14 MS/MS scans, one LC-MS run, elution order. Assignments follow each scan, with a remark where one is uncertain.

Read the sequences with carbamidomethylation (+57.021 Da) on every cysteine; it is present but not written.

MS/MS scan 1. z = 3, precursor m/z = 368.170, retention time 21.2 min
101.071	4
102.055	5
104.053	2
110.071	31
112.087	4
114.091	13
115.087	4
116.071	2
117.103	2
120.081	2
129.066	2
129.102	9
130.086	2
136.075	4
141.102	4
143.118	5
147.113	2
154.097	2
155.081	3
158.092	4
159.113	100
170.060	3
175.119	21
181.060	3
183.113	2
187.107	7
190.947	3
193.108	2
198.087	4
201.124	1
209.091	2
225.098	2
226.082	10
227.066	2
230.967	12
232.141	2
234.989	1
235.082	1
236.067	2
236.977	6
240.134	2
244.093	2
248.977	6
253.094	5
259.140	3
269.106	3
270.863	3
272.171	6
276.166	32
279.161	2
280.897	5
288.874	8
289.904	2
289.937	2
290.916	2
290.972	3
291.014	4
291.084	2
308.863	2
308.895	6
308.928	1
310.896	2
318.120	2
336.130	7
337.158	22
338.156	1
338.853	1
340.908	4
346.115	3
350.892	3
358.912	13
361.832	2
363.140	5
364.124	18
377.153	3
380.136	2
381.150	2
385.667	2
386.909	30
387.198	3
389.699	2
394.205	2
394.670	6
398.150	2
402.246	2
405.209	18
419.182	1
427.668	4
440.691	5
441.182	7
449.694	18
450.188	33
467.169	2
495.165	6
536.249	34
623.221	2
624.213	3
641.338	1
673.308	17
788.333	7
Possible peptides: {"SVQDHMETR": "99%"}
Species: Homo sapiens
Order not shown by the fragments: S1-V2
Peak assignments:
a2 159.113
y4 536.249
y7-NH3²⁺ 450.188
y2 276.166
immonium H 110.071
y5²⁺ 337.158
y1 175.119
y3 405.209
y7-H2O²⁺ 449.694
y5 673.308
b2 187.107
y6 788.333
y6²⁺ 394.670
immonium E 102.055
int. DH 253.094
immonium Q 101.071
immonium R-NH3 112.087
y1-NH3 158.092
y2-NH3 259.140
y3-H2O 387.198
int. HM 269.106
y6-H2O²⁺ 385.667
int. QDH 381.150
int. HME 398.150
int. HME-H2O 380.136
immonium M 104.053
int. QD 244.093
int. DH-CO 225.098

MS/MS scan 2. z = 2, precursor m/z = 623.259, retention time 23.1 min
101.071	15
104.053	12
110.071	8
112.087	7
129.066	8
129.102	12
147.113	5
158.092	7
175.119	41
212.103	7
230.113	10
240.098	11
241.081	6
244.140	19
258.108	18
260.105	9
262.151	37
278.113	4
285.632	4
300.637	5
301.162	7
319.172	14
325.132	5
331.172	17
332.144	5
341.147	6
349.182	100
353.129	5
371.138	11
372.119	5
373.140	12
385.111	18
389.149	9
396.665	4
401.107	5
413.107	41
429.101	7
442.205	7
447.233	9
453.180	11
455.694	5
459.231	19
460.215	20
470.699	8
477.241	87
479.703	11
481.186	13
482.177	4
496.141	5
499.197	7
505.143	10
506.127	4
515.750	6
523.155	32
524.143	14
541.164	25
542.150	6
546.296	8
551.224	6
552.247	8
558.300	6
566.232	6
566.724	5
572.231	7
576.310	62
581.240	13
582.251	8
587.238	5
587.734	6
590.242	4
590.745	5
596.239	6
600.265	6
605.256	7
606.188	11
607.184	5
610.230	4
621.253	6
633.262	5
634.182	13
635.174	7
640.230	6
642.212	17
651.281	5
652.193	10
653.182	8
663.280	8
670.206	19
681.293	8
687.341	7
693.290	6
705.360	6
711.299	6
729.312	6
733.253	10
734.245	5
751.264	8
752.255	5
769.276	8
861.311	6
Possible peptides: {"QEMQEVQSSR with an aluminium ion in place of three protons (+23.958 Da); the site is not settled": "90%"}
Species: Homo sapiens
Peak assignments:
y3 349.182
y4 477.241
y5 576.310
int. MQE[Cation:Al] 413.107
y1 175.119
y2 262.151
y4-NH3 460.215
y4-H2O 459.231
y2-H2O 244.140
b5 670.206
b2 258.108
a5 642.212
y3-H2O 331.172
a1 101.071
immonium M 104.053
b3-H2O 371.138
b2-H2O 240.098
b5-H2O 652.193
a2 230.113
b3 389.149
int. MQ 260.105
b5-NH3 653.182
b6-H2O 751.264
b6 769.276
immonium R-NH3 112.087
y1-NH3 158.092
b4-H2O 499.197
b2-NH3 241.081
y6 729.312
int. EMQE[Cation:Al] 542.150
y6-H2O 711.299
y5-H2O 558.300
b3-NH3 372.119
b6-NH3 752.255

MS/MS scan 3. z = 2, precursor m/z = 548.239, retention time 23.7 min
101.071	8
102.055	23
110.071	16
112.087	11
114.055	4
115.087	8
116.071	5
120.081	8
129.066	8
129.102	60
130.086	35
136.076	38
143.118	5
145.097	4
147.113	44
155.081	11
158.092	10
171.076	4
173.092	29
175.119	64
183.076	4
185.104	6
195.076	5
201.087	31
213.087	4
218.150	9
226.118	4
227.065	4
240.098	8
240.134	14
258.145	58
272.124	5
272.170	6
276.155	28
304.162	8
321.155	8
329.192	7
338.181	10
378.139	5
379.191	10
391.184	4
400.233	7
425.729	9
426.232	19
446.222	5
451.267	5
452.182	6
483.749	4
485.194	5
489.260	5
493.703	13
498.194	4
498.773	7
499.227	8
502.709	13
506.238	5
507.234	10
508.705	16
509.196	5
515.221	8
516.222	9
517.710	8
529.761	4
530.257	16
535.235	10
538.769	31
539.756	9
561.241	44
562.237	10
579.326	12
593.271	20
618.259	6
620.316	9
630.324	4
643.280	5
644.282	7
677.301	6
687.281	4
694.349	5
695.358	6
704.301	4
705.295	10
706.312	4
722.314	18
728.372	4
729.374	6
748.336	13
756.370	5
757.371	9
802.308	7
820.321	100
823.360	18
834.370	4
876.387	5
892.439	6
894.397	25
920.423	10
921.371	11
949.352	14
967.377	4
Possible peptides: {"[Formyl]-RFNDGSDEK": "80%"}
Peak assignments:
b7 820.321
y1-H2O 129.102
y2-H2O 258.145
y1 147.113
b4 561.241
y1-NH3 130.086
y2 276.155
immonium E 102.055
immonium R-NH3 112.087
b6 705.295
y5 535.235
immonium F 120.081
b7-H2O 802.308
a6 677.301
b5 618.259
b1 185.104
b6-H2O 687.281
y3 391.184

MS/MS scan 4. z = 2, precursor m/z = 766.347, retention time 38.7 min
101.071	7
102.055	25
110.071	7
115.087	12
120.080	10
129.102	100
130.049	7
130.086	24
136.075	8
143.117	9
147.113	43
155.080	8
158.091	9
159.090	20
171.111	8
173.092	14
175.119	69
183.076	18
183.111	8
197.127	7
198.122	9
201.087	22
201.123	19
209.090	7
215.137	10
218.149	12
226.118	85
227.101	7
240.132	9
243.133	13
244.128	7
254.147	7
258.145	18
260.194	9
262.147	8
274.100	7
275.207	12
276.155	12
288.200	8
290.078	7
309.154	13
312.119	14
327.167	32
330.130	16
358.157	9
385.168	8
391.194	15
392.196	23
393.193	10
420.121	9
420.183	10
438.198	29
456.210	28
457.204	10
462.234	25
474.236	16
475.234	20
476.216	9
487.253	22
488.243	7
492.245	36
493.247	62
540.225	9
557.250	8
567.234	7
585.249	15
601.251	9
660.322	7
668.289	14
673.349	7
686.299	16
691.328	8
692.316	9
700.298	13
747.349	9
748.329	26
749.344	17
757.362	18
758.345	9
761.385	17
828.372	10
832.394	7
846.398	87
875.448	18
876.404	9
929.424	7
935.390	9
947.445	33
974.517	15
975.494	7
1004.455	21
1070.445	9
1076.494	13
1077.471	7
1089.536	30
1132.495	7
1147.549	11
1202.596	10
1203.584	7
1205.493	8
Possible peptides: {"ES[Dehydrated]KEETPGTEWEK": "55%", "E[Dehydrated]SKEETPGTEWEK": "30%"}
The fragments leave the site open.
Species: Homo sapiens
Peak assignments under the best match:
y1-H2O 129.102
y7 846.398
y1 147.113
y8 947.445
b3 327.167
b4-H2O 438.198
b4 456.210
a1 102.055
y3 462.234
y1-NH3 130.086
immonium W 159.090
y2-H2O 258.145
y6 749.344
b6 686.299
b5 585.249
b6-H2O 668.289
y9 1076.494
b3-H2O 309.154
y2 276.155
y5 692.316
b10 1070.445
int. ETPG 385.168
b5-H2O 567.234
y8-H2O 929.424

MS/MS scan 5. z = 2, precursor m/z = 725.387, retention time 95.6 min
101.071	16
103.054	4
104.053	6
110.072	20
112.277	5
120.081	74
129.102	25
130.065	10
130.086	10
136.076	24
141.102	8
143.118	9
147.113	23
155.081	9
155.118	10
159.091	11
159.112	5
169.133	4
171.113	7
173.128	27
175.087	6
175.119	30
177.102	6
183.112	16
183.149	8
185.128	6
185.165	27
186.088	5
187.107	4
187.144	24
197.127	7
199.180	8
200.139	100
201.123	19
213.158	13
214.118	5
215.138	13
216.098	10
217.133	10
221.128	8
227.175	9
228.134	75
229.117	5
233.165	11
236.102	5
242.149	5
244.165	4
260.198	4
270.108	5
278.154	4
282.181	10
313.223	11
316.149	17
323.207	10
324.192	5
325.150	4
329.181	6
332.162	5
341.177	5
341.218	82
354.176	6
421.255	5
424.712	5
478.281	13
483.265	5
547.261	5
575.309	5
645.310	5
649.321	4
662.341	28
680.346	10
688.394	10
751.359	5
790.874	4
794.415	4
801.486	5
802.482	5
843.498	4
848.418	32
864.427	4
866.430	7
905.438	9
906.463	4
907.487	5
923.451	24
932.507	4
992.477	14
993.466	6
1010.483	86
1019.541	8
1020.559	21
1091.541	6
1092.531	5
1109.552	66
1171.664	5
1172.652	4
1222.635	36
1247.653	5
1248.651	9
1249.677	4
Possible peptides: {"NLLVSGWW[Oxidation]GFVR": "70%"}
Peak assignments:
a2 200.139
y8 1010.483
b3 341.218
b2 228.134
immonium F 120.081
y9 1109.552
y10 1222.635
y1 175.119
int. LV-CO 185.165
y7 923.451
y8-H2O 992.477
y4 478.281
int. LV 213.158
a3 313.223
immonium W 159.091
b3-H2O 323.207
y5 680.346
int. LL 227.175
int. LL-CO 199.180
y6 866.430
y9-H2O 1091.541
y3 421.255
b3-NH3 324.192
y9-NH3 1092.531
int. VS-CO 159.112
int. VS 187.107

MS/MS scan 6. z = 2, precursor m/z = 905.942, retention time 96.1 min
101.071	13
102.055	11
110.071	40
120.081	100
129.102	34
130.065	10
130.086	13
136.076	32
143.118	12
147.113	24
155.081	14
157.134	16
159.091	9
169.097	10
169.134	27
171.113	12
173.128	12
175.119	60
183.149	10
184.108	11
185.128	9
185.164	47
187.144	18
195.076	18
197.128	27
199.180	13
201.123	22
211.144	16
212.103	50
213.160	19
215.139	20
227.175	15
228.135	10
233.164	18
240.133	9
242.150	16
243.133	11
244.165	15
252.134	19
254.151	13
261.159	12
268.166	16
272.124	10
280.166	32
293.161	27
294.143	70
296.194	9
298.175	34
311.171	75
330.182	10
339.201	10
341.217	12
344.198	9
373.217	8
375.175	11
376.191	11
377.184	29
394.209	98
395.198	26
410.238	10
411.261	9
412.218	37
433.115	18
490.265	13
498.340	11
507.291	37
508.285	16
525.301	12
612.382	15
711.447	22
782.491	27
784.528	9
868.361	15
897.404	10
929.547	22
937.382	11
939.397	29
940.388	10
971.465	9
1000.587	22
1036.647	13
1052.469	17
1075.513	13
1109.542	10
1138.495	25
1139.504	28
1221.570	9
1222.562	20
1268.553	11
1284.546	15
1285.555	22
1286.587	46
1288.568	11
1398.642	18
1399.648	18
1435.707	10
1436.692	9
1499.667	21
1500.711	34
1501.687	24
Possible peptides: {"NPVTIFSLATNEMW[Dioxidation]R": "70%", "NPVTIFSLATNEM[Dioxidation]WR": "20%"}
The fragments leave the site open.
Species: Homo sapiens
Peak assignments under the best match:
immonium F 120.081
b4-H2O 394.209
b3 311.171
b3-NH3 294.143
y1 175.119
b2 212.103
y10 1286.587
b5-H2O 507.291
b4 412.218
int. PVT 298.175
y12 1500.711
int. PVT-H2O 280.166
y7 939.397
y9 1139.504
int. PV 197.128
b3-H2O 293.161
int. PV-CO 169.134
int. VT 201.123
int. TI 215.139
int. IF-CO 233.164
y11 1399.648
b2-NH3 195.076
int. TI-CO 187.144
y8 1052.469
int. LA-CO 157.134
y6 868.361
int. IF 261.159
int. VT-CO 173.128
b5 525.301
y2-H2O 375.175
a2 184.108
immonium E 102.055
y10-H2O 1268.553
int. LA 185.128
int. PVTI 411.261
immonium W 159.091

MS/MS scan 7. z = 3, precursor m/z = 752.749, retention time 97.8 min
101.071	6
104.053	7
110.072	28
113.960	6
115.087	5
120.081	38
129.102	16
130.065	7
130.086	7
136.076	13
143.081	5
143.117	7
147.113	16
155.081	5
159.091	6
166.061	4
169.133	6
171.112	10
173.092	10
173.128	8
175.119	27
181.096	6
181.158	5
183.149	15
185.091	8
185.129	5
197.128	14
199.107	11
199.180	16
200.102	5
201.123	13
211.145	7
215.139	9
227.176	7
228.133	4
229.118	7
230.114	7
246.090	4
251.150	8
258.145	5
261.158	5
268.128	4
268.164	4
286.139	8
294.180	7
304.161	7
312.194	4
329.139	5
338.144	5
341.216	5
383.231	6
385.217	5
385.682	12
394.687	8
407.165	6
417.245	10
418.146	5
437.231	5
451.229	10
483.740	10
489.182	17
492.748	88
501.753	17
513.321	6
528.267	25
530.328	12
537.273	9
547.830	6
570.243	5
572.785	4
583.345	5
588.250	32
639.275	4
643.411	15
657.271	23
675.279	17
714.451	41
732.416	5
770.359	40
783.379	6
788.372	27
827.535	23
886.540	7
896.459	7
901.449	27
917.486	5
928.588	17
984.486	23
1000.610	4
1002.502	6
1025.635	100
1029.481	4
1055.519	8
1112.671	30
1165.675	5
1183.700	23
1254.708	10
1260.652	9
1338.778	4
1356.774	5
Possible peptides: {"[Formyl]-HDHAVSLLTAASPTIALLLER": "85%"}
Species: Homo sapiens
Order not shown by the fragments: D2-H3
Peak assignments:
y9 1025.635
b9-H2O²⁺ 492.748
y6 714.451
b7-H2O 770.359
b5 588.250
y10 1112.671
immonium H 110.072
b7 788.372
b8 901.449
y1 175.119
b10-H2O²⁺ 528.267
b6-H2O 657.271
b9-H2O 984.486
y7 827.535
y11 1183.700
y8 928.588
b6 675.279
b9²⁺ 501.753
b4 489.182
int. LL-CO 199.180
y5 643.411
int. LT-H2O 197.128
int. SL 201.123
b7-H2O²⁺ 385.682
y4 530.328
int. PT 199.107
int. AV 171.112
int. TA 173.092
y3 417.245
b8²⁺ 451.229
int. LT 215.139
b10²⁺ 537.273
b7²⁺ 394.687
int. SL-CO 173.128
b10-H2O 1055.519
int. SP 185.091
int. SPT 286.139
int. AV-CO 143.117
int. AAS 230.114
y2 304.161
int. PTI-H2O 294.180
int. LL 227.176
int. PTIA 383.231
b9 1002.502
int. PT-H2O 181.096
y9²⁺ 513.321
y10-H2O²⁺ 547.830
b6-H2O²⁺ 329.139
y11-H2O²⁺ 583.345
b3 418.146
int. TA-H2O 155.081
int. IA 185.129
int. AA 143.081
b6²⁺ 338.144
int. AA-CO 115.087
int. AVS 258.145
b5-H2O 570.243
int. SPT-H2O 268.128
int. PTI 312.194
b1 166.061
b11²⁺ 572.785

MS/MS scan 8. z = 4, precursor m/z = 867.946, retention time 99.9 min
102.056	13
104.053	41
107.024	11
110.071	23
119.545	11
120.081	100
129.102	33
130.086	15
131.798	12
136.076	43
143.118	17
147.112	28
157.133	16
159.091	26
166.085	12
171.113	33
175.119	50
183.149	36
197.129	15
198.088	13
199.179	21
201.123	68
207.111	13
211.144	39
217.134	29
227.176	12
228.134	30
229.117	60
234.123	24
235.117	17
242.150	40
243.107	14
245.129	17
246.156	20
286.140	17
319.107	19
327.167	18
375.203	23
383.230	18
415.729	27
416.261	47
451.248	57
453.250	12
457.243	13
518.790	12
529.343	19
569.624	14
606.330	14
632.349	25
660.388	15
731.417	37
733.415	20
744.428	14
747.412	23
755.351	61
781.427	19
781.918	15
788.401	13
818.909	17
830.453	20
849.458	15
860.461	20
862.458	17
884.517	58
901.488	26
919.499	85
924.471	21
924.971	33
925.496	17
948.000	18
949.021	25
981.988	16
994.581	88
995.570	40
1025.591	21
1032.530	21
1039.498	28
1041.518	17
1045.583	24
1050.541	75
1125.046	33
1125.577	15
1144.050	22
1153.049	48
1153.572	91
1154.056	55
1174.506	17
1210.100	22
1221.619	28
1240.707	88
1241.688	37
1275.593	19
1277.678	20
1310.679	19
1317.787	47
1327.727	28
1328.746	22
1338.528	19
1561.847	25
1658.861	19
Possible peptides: {"THGPQLLTAMIGGLDDGDNPHSPVALEAMLGLAR as its M+1 isotope": "99%"}
Species: Homo sapiens
Order not shown by the fragments: T1-L7, T8-A9, G17-N19, P20-H21, P23-L26, G31-L32
Peak assignments:
y12 1240.707
b9 919.499
b10 1050.541
b9-H2O²⁺ 451.248
b23-H2O²⁺ 1154.056
y1 175.119
y23²⁺ 1153.049
y4 416.261
immonium M 104.053
int. GLA 242.150
y7 731.417
y18²⁺ isotope 924.971
int. IGG 228.134
y20²⁺ 1039.498
y13 1327.727
b8-H2O²⁺ 415.729
b9-H2O 901.488
y15 1561.847
immonium H 110.071
b7 747.412
y23-H2O²⁺ 1144.050
y18²⁺ 924.471
b10-H2O 1032.530
b8-H2O 830.453
y2 246.156
y8 860.461
b13 1277.678
y15²⁺ 781.427
y5 529.343
y16-NH3 1658.861
int. GLD 286.140
y19²⁺ 981.988
y6 660.388
immonium E 102.056

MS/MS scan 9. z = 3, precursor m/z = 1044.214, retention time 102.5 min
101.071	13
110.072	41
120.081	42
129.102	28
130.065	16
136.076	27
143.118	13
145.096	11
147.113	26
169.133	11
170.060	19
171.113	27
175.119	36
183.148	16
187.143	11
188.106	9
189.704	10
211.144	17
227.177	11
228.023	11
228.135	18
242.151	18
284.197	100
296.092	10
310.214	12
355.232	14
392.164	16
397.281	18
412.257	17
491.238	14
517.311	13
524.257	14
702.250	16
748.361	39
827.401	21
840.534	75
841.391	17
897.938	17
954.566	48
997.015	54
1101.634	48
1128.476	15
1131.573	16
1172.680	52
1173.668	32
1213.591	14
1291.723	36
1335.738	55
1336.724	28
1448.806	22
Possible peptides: {"GILLQAASDKDMHDWLYAFNPLLAGTIR as its M+1 isotope": "90%"}
Species: Homo sapiens
Order not shown by the fragments: G1-I2, Q5-D14, P21-L23, A24-I27
Peak assignments:
b3 284.197
y8 840.534
y12 1335.738
y11 1172.680
y10 1101.634
y9 954.566
immonium F 120.081
immonium H 110.072
b14²⁺ 748.361
y1 175.119
immonium Y 136.076
b2 171.113
y13 1448.806
b4 397.281
int. LQ 242.151
int. PL 211.144
b16²⁺ 897.938
b15²⁺ 841.391
y8-NH3²⁺ 412.257
int. PL-CO 183.148
int. LLQ 355.232
immonium Q 101.071
y5 517.311
a2 143.118
int. IL 227.177

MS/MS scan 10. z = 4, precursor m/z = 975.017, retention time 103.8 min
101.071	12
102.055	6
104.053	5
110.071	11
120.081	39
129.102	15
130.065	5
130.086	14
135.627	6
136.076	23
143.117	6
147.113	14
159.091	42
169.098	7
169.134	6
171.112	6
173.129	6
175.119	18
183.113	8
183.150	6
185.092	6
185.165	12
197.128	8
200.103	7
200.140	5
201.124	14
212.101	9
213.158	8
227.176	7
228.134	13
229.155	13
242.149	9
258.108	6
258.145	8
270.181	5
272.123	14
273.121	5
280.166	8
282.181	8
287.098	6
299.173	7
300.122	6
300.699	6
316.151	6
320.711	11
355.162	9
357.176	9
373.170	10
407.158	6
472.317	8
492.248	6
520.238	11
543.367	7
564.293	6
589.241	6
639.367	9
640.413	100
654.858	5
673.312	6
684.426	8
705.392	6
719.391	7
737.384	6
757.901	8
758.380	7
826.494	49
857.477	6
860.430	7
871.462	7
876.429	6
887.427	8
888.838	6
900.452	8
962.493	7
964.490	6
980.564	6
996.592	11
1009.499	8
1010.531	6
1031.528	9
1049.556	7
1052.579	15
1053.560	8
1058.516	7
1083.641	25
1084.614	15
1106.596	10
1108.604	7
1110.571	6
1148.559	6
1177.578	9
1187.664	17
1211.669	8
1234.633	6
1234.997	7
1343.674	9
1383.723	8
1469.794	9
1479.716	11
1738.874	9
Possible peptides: {"GDVTDTEQLAQEMLIISHHPSLVAVQSGLWPALLAR as its M+1 isotope": "45%", "GDVTDTEQLAQ[Deamidated]EMLIISHHPSLVAVQSGLWPALLAR": "30%", "GDVTDTEQ[Deamidated]LAQEMLIISHHPSLVAVQSGLWPALLAR": "5%"}
Peak assignments under the best match:
y6 640.413
y7 826.494
immonium W 159.091
y10 1083.641
y1 175.119
b3 272.123
immonium Q 101.071
y6²⁺ 320.711
immonium H 110.071
y9 996.592
b4 373.170
b4-H2O 355.162
int. SGL 258.145
y11 1211.669
int. PAL 282.181
y4 472.317
y5 543.367
int. AVQ 299.173
b6 589.241
immonium E 102.055
int. DVT 316.151
immonium M 104.053
int. VAV 270.181

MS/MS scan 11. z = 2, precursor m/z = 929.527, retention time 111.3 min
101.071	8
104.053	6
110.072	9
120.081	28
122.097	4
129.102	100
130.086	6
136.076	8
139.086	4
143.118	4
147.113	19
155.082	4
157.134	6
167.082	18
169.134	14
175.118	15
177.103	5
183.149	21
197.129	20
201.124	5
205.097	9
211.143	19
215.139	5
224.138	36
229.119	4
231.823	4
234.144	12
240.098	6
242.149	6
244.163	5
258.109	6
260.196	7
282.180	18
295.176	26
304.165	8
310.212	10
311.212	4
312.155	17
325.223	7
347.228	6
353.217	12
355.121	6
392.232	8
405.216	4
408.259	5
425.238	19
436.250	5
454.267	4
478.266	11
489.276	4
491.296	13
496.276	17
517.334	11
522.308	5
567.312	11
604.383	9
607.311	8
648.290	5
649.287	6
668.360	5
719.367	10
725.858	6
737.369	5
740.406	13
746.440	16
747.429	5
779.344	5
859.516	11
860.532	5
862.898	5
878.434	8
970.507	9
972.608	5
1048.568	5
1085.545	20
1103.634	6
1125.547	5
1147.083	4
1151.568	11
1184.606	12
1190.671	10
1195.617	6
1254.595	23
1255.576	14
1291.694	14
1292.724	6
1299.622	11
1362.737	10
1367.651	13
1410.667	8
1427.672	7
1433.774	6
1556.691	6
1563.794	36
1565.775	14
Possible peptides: {"[Formyl]-SVPLAATSMLITQGLISK": "90%"}
Species: Homo sapiens
Order not shown by the fragments: S1-P3, S8-M9, T12-Q13, G14-L15
Peak assignments:
y1-H2O 129.102
y1 147.113
b4 425.238
b3 312.155
b5 496.276
y7 746.440
y2 234.144
y5 517.334
b6 567.312
b5-H2O 478.266
y8 859.516
y11 1190.671
immonium Q 101.071
immonium M 104.053
y1-NH3 130.086
y3 347.228
b7 668.360
y9 972.608

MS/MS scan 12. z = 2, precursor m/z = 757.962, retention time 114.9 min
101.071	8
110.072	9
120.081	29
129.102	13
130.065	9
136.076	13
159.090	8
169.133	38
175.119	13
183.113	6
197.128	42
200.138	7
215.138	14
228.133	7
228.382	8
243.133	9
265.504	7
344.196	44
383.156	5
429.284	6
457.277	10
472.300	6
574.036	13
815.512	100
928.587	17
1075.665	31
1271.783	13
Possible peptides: {"IEPVFIPLVLAFR as its M+1 isotope": "90%"}
Species: Homo sapiens
Order not shown by the fragments: I1-E2, P3-V4, P7-F12
Peak assignments:
y7 815.512
int. PVF 344.196
int. PV 197.128
int. PV-CO 169.133
y9 1075.665
immonium F 120.081
y8 928.587
a2 215.138
y1 175.119
y11 1271.783
int. PVFI 457.277
b2 243.133

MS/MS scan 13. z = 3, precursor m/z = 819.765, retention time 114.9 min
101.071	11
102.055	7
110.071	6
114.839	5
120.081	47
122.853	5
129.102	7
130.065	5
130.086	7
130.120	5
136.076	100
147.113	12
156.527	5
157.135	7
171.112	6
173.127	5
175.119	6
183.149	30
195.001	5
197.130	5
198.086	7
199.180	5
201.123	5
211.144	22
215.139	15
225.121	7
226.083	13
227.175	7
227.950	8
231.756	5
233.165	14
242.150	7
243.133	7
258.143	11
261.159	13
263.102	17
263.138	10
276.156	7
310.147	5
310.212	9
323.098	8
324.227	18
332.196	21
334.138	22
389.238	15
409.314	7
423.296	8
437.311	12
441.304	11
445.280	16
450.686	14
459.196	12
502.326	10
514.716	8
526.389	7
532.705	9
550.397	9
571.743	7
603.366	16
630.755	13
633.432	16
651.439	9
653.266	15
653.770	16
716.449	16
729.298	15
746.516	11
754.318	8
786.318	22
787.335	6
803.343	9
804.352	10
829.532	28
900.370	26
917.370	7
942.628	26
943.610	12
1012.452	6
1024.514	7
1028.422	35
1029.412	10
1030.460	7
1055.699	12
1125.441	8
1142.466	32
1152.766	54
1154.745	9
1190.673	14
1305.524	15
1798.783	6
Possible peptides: {"FLESVEGNQNYPLLLLTLLEK and an aluminium ion in place of three protons (+23.958 Da), position not fixed by the fragments": "90%"}
Species: Homo sapiens
Peak assignments:
immonium Y 136.076
y10 1152.766
immonium F 120.081
b9 1028.422
b10 1142.466
int. PL-CO 183.149
y7 829.532
b8 900.370
y8 942.628
b7 786.318
int. PL 211.144
int. PLL 324.227
y5 603.366
y6 716.449
b11 1305.524
b6 729.298
y3 389.238
int. LT 215.139
a2 233.165
b2 261.159
int. PLLL 437.311
y9 1055.699
y1 147.113
immonium Q 101.071
int. LLLT 441.304
y2-H2O 258.143
y4 502.326
int. PLLLL 550.397
int. PLLLLT 651.439
b10-NH3 1125.441
y1-H2O 129.102
y2 276.156
int. LE 243.133
immonium E 102.055
int. LL 227.175
int. LE-H2O 225.121
y1-NH3 130.086
int. LT-H2O 197.130
int. LL-CO 199.180

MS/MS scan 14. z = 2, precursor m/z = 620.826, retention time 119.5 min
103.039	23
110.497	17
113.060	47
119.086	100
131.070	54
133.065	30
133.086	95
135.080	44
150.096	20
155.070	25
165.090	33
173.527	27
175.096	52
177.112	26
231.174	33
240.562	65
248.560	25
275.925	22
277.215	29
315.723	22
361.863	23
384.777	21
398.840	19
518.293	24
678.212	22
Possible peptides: {"FPFSDKEKNK as its M+1 isotope": "60%"}
Peak assignments:
y4 518.293

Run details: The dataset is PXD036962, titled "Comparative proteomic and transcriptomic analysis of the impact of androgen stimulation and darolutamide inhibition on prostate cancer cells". Taxon: Homo sapiens. Recorded for this sample: strain: VCaP; material: prostate cancer cell line. The enzyme used for digestion was trypsin. Fragmentation was carried out by HCD, with Q Exactive Plus as the instrument.